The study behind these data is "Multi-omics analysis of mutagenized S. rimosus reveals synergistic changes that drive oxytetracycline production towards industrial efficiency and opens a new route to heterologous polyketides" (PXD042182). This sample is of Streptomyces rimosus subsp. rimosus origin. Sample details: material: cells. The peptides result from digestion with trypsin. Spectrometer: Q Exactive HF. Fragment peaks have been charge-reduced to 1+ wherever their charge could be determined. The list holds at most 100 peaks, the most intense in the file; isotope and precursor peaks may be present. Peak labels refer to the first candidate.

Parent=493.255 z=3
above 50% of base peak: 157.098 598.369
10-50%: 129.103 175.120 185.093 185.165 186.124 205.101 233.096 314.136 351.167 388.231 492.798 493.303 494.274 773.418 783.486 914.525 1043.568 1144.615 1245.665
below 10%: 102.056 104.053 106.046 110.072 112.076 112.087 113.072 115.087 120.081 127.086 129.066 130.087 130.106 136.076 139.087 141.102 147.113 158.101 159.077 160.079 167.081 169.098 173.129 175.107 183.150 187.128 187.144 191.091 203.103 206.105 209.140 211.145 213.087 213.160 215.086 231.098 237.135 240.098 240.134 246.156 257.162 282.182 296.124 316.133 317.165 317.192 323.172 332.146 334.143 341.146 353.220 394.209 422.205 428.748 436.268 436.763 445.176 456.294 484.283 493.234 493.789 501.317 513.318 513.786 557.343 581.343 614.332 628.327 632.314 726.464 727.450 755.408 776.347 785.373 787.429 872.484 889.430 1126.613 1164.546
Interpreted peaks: 175.120 y1 +R | 246.156 y2 +A | 317.192 y3 +A | 388.231 y4 +A | 501.317 y5 +L | 598.369 y6 +P | 726.464 y7 +K | 783.486 y8 +G | 914.525 y9 +M | 1043.568 y10 +E | 1144.615 y11 +T | 1245.665 y12 +T | 233.096 b2 +TM | 334.143 b3 +T | 484.283 y5-NH3 | 581.343 y6-NH3 | 1126.613 y11-H2O | 614.332 y12-H2O^2+ | 215.086 b2-H2O | 316.133 b3-H2O | 205.101 a2 | 175.107 internal TT-CO | 183.150 internal PL-CO | 185.093 internal TT-H2O | 186.124 internal GK | 203.103 internal TT | 211.145 internal PL | 213.087 internal TE-H2O | 231.098 internal TE | 282.182 internal PLA | 314.136 internal TTE-H2O | 317.165 internal MGK | 332.146 internal TTE | 353.220 internal PLAA | 102.056 imm. E | 104.053 imm. M | 112.087 imm. R-NH3 | 187.128 internal GK isotope | 206.105 a2 isotope
Possible peptides:
* TMTTEMGKPLAAAR (0.99)
Monoisotopic mass: 1476.7429 Da; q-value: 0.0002; Species: Streptomyces rimosus; Residues whose order the peaks leave open: T1-M2